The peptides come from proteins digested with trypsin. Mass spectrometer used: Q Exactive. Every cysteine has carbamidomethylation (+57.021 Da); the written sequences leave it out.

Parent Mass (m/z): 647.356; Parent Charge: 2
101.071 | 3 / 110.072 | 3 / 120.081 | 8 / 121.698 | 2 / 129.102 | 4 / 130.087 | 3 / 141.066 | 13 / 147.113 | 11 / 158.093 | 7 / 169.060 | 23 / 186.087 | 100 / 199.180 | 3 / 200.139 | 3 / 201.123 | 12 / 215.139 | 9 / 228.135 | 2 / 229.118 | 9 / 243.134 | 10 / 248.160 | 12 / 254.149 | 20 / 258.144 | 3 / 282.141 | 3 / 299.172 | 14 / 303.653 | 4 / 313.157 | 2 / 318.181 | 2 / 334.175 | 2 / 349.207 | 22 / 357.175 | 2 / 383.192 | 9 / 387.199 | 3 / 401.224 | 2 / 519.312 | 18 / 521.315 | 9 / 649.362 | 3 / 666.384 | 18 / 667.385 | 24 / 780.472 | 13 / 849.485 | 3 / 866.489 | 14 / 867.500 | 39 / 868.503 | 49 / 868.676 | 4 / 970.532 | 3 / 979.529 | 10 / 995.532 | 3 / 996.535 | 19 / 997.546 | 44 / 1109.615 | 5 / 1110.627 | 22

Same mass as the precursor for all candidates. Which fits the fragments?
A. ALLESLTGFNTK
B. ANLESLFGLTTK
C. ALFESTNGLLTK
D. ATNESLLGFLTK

Best fit: B
In terms of matched b and y ions, the counts are 3 for A, 9 for B, 2 for C and 2 for D.

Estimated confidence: 99%
Peak labels:
120.081,Imm-F
129.102,y1-H2O
130.087,y1-NH3
147.113,y1
158.093,a2
169.060,b2-NH3
186.087,b2
200.139,internal-NL-CO
201.123,internal-SL
215.139,internal-LT
228.135,internal-NL
243.134,internal-LE
248.160,y2
282.141,b3-NH3
299.172,b3
318.181,internal-LFG
349.207,y3
357.175,internal-NLE
519.312,y5
649.362,y6-NH3
666.384,y6
866.489,y8
995.532,y9